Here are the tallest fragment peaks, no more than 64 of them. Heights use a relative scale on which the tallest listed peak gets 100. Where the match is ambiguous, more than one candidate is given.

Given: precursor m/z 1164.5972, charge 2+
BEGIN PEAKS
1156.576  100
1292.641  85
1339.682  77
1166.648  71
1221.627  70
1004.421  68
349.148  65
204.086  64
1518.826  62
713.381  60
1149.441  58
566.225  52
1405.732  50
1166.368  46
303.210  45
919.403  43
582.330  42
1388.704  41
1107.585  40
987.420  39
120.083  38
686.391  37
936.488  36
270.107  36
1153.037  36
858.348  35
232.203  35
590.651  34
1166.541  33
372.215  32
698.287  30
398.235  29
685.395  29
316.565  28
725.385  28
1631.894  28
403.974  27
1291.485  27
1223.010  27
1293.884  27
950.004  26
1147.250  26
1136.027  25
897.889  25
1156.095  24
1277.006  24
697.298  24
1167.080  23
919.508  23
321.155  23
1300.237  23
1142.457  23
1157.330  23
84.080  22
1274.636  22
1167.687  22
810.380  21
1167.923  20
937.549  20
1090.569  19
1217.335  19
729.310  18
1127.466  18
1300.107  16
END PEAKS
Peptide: NSFFSNIILAGGSTSFPGLDKR (prob. 0.90)
Chemical formula: C105H162N28O32
Monoisotopic mass: 2327.1910 Da
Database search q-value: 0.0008
Observed mass: 2327.180 Da
Residues whose order the peaks leave open: N1-F3, F4-N6, S13-T14, S15-F16, P17-D20, K21-R22
Peak identities:
84.08  imm. K-NH3
120.08  imm. F
303.21  y2
321.16  a3
349.15  b3
566.23  b5-NH3
685.40  y6
697.30  b6
810.38  b7
919.51  y8
1090.57  b10-NH3
1107.59  b10
1156.10  precursor-NH3 2+
1221.63  b12
1274.64  y13-H2O
1292.64  y13
1388.70  y14-NH3
1405.73  y14
1518.83  y15
1631.89  y16

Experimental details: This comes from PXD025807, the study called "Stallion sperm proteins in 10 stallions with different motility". The sample material stems from Equus caballus. Sample details: material: spermatozoa; method: reversed-phase UHPLC, positive ESI, Q-TOF, auto MS/MS, label-free. Cleavage enzyme: trypsin. Fragmentation used: CID.